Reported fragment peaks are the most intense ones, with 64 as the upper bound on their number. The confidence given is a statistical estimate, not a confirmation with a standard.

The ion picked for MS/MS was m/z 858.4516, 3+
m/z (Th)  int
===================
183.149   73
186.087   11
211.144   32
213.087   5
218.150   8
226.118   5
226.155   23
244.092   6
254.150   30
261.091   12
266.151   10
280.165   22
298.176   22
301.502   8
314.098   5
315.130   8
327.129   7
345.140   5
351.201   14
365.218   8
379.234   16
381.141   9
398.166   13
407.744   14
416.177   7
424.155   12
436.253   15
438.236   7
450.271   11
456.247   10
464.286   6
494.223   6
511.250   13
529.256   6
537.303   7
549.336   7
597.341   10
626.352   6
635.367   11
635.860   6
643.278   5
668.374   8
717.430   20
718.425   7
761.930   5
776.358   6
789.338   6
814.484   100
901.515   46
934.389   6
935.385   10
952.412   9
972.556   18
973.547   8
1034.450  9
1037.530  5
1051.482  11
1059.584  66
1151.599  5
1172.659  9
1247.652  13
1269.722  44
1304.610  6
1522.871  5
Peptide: ANETIMEYVPGVPISASPPAIAFAK (prob. 0.99)
Chemical formula: C118H185N27O35S
Theoretical neutral mass: 2572.3247 Da
Precursor mass error: +3.2 ppm
Cleavages seen: 18 of 24
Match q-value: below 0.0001
Observed mass: 2572.333 Da
Order not fixed by the main ion series: A1-N2, M6-E7, P10-V12, P19-A20, A24-K25
Peak annotations: 814.484 is y8; 183.149 is int(PI-28); 1059.584 is y11; 901.515 is y9; 1269.722 is y13; 211.144 is int(PI); 254.150 is int(VPG); 298.176 is int(PIS); 280.165 is int(PIS-18); 717.430 is y7; 972.556 is y10; 379.234 is int(PPAI); 436.253 is y4; 351.201 is int(PGVP); 407.744 is y8^2+; 398.166 is b4-18; 511.250 is b5-18; 424.155 is int(MEY); 261.091 is int(ME); 450.271 is int(PPAIA); 635.367 is y13^2+; 1051.482 is b9; 186.087 is b2; 935.385 is b8-17; 597.341 is int(PPAIAF); 266.151 is int(PPA); 456.247 is int(PISAS); 952.412 is b8; 1034.450 is b9-17; 1172.659 is y12; 365.218 is y3; 315.130 is b3; 218.150 is y2; 327.129 is int(NET-18); 549.336 is y5; 416.177 is b4; 464.286 is int(PGVPI); 529.256 is b5; 789.338 is b7; 1304.610 is b12; 244.092 is int(NE); 934.389 is b8-18; 626.352 is y13-18^2+; 761.930 is y16^2+; 1522.871 is y16; 643.278 is b6-17; 345.140 is int(NET)

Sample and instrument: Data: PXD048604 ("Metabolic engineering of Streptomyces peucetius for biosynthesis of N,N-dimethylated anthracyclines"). Origin (species): Streptomyces peucetius subsp. caesius. Digested with trypsin. Instrument: Q Exactive HF, HCD.